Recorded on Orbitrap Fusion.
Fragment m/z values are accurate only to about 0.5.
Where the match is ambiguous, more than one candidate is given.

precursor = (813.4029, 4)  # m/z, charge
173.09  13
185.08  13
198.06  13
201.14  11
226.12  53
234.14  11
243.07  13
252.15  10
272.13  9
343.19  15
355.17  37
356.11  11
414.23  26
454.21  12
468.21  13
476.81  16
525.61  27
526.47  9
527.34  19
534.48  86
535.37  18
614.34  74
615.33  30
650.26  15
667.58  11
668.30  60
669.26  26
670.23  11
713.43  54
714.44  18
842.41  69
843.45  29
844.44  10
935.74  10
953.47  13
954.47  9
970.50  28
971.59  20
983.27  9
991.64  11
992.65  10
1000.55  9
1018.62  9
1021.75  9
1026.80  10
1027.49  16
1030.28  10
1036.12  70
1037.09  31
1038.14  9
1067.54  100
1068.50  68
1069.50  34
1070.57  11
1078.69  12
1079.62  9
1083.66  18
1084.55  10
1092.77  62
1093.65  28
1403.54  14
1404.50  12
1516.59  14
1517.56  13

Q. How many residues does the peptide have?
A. Peptide length = 29 residues.

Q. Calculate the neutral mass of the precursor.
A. With 1.00728 as the proton mass, (m/z − 1.00728) × 4 = 3249.582 Da.

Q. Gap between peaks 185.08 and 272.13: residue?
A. Delta = 87.05; match: serine (S) (residue mass 87.03).

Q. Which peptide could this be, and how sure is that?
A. VTTDK[Label:13C(6)15N(2)]DPK[Label:13C(6)15N(2)]EEK[Label:13C(6)15N(2)]EEEDDSALPQEVSIAASR[Label:13C(6)15N(4)]
Est. probability: 0.99

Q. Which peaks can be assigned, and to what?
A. y10 at 1067.54, y10^2 at 534.48, y6 at 614.34, b18^2 at 1036.12, y8 at 842.41, y10 iso1 at 1068.50, b19^2 at 1092.77, b6 at 668.30, y7 at 713.43, y6 iso1 at 615.33, y8 iso1 at 843.45, y9 at 970.50, y4 at 414.23, b6 iso1 at 669.26, y9 iso1 at 971.59, y5 at 527.34, y7 iso1 at 714.44, b19-H2O^2 at 1083.66, b6-H2O at 650.26, y3 at 343.19, y9-NH3 at 953.47, a2 at 173.09, y1 at 185.08, b2 at 201.14, b17-H2O^2 at 991.64, b17^3 at 667.58, y9-NH3 iso1 at 954.47, y2 at 272.13, b17^2 at 1000.55